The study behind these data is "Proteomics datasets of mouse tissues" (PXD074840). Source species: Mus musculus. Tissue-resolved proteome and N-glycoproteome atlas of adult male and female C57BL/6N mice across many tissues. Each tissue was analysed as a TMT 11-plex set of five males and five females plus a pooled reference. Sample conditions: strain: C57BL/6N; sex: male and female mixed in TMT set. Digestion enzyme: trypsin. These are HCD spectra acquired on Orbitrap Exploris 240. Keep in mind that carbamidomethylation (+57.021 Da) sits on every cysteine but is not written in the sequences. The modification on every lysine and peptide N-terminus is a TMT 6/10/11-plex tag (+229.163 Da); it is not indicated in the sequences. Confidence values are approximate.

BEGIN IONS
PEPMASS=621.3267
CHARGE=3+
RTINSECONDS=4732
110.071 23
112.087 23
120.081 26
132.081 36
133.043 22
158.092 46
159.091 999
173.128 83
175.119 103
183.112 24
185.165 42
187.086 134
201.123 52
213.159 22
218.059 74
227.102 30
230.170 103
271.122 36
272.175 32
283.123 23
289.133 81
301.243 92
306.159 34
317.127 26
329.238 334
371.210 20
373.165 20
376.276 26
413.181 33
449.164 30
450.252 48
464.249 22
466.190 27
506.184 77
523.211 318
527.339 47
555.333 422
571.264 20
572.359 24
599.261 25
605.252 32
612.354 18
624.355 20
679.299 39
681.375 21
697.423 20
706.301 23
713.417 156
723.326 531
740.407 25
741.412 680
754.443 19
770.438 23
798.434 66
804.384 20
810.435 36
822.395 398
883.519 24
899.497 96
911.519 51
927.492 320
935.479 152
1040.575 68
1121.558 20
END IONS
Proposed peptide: VPEWWLVTVGCMR
How sure: very high, 99%
Mods: only the fixed ones; Calculated monoisotopic mass: 1860.9582 Da; Intensity explained: 87%; Bonds covered: 10 of 12; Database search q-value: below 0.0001; Protein match: Acyl-coenzyme A synthetase ACSM1, mitochondrial (Acsm1, Q91VA0); Species: Mus musculus
Fragment assignments: 112.087 = R-NH3 immonium, 133.043 = C(cam) immonium, 158.092 = y1-NH3, 159.091 = W immonium, 173.128 = VT-CO internal, 175.119 = y1, 183.112 = VT-H2O internal, 185.165 = LV-CO internal, 201.123 = VT internal, 213.159 = LV internal, 218.059 = GC internal, 227.102 = PE internal, 230.170 = cleaved tag, 289.133 = y2-NH3, 301.243 = a1, 306.159 = y2, 317.127 = VGC internal, 329.238 = b1, 373.165 = WW internal, 413.181 = PEW internal, 449.164 = y3-NH3, 466.190 = y3, 506.184 = y4-NH3, 523.211 = y4, 527.339 = a3, 555.333 = b3, 599.261 = PEWW internal, 605.252 = y5-NH3, 706.301 = y6-NH3, 713.417 = a4, 723.326 = y6, 741.412 = b4, 804.384 = y7-H2O, 822.395 = y7, 899.497 = a5, 927.492 = b5, 935.479 = y8, 1040.575 = b6, 1121.558 = y9